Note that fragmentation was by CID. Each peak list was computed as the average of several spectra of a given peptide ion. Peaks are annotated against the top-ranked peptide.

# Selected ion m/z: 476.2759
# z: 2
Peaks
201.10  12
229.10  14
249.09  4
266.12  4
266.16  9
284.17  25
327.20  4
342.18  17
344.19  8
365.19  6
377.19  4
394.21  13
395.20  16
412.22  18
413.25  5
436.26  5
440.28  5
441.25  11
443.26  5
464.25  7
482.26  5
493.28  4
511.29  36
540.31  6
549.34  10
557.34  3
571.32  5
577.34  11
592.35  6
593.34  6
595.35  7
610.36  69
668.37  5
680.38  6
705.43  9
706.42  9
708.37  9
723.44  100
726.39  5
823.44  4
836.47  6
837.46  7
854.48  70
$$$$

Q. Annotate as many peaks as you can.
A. y2 284.17, y3 412.22, y4 511.29, y5 610.36, y6 723.44, y7 854.48, b2 229.10, b3 342.18, b4 441.25, b5 540.31, b6 668.37, y2-H2O 266.16, y3-NH3 395.20, y4-H2O 493.28, y6-NH3 706.42, y7-NH3 837.46, b7-H2O^2 394.21, a2 201.10, a4 413.25, QH internal 266.12, VVQ internal 327.20, MIV internal 344.19, VQH internal 365.19, IVVQ internal 440.28, MIVV internal 443.26, VVQH internal 464.25

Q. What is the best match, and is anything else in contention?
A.
1. PMIVVQHK, probability 0.99

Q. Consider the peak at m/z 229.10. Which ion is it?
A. m/z 229.10: b2, the first 2 residues (PM), charge 1+.